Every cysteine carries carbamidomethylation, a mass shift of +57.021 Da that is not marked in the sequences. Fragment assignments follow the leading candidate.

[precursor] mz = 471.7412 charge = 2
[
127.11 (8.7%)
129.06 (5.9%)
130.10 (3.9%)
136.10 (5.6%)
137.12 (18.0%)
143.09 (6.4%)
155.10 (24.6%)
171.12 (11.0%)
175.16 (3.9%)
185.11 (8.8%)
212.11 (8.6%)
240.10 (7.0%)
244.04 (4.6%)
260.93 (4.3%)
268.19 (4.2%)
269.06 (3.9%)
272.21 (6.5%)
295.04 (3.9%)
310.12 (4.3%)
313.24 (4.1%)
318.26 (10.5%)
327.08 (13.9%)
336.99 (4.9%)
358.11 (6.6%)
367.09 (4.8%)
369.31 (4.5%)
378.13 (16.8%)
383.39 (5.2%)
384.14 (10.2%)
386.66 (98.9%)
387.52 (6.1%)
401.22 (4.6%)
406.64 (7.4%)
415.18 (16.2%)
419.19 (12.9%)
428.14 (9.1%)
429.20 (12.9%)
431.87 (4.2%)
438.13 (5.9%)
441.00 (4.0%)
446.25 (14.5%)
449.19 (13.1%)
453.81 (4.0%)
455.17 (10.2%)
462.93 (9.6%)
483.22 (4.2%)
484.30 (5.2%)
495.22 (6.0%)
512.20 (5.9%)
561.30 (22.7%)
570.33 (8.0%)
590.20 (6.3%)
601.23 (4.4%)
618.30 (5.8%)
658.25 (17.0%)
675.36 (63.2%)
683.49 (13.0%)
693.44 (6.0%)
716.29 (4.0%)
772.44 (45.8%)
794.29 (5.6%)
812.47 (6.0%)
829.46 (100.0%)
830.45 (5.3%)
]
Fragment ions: 136.10 [Y immonium], 137.12 [y1-H2O+], 143.09 [a2+], 155.10 [y1+], 171.12 [b2+], 240.10 [a3+], 268.19 [b3+], 318.26 [y2+], 386.66 [y6++], 415.18 [y7++], 429.20 [y3-NH3+], 446.25 [y3+], 462.93 [prec-H2O++], 561.30 [y4+], 658.25 [y5-NH3+], 675.36 [y5+], 772.44 [y6+], 812.47 [y7-NH3+], 829.46 [y7+], 830.45 [y7+ isotope]
ID: LGPNDQYK(+8)
Confidence: 99%
Elemental formula: C35[13C]6H63N9[15N]2O14
Calculated mass: 941.4698 Da
Precursor mass error: -2.1 ppm
Share of listed intensity explained: 63%
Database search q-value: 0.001
Protein: Cytochrome c oxidase subunit NDUFA4 (NDUFA4, O00483)
Residues: 56-63
Taxon: Homo sapiens
Observed mass: 941.468 Da
Order not shown by the fragments: none

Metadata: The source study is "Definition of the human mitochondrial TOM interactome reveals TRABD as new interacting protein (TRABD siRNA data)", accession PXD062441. The biological material was derived from Homo sapiens. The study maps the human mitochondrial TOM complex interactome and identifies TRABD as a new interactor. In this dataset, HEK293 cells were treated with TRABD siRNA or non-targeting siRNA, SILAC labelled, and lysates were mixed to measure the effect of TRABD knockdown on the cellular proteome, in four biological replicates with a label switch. Experimental condition: strain: HEK293 Flp-In T-REx; material: whole cell lysate; medium: SILAC DMEM high glucose with 10% dialyzed FBS; time: 72 h after siRNA transfection; silac mix: TRABD siRNA versus non-targeting siRNA. The peptides come from proteins digested with trypsin. Precursors were fragmented using HCD; instrument: Orbitrap Ascend. Low-resolution MS/MS; allow 0.5 m/z on fragment masses.